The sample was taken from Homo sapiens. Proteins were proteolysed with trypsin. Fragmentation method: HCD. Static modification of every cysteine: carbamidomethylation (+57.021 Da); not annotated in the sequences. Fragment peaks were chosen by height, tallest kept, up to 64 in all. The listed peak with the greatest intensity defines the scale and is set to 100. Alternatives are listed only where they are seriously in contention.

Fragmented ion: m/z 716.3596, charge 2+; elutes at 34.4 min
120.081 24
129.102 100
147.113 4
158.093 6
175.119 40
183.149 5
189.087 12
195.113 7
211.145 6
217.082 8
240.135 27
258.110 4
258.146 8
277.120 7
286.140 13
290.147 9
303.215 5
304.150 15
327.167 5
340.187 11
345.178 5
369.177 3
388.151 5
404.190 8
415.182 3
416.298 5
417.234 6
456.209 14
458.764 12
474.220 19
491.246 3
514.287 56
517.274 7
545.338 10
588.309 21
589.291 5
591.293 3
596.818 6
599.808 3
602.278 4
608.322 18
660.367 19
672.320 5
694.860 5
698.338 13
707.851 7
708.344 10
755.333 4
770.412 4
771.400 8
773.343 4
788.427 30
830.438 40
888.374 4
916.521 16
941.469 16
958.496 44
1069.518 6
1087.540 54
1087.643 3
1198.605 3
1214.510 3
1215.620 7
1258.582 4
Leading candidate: SEKEQLQ[Deamidated]ALNDR
Posterior probability: 99%
Lower-ranked matches: none in contention
Formula: C58H98N18O24 | Monoisotopic mass: 1430.7001 Da | Error: +3.1 ppm | Explained intensity: 47% | Backbone bonds with an ion: 9 of 11 | Measured neutral mass: 1430.705 Da | Stretches of unproven order: S1-E2, L6-Q7
Interpreted peaks: 158.093 is y1-NH3, 175.119 is y1, 189.087 is a2, 217.082 is b2, 240.135 is internal EK-H2O, 258.110 is internal EQ, 258.146 is internal EK, 290.147 is y2, 327.167 is b3-H2O, 345.178 is b3, 404.190 is y3, 456.209 is b4-H2O, 474.220 is b4, 517.274 is y4, 588.309 is y5, 599.808 is y10-NH3^2, 602.278 is b5, 608.322 is y10^2, 698.338 is b6-NH3, 707.851 is p-NH3^2, 830.438 is y7, 941.469 is y8-NH3, 958.496 is y8, 1087.540 is y9, 1198.605 is y10-NH3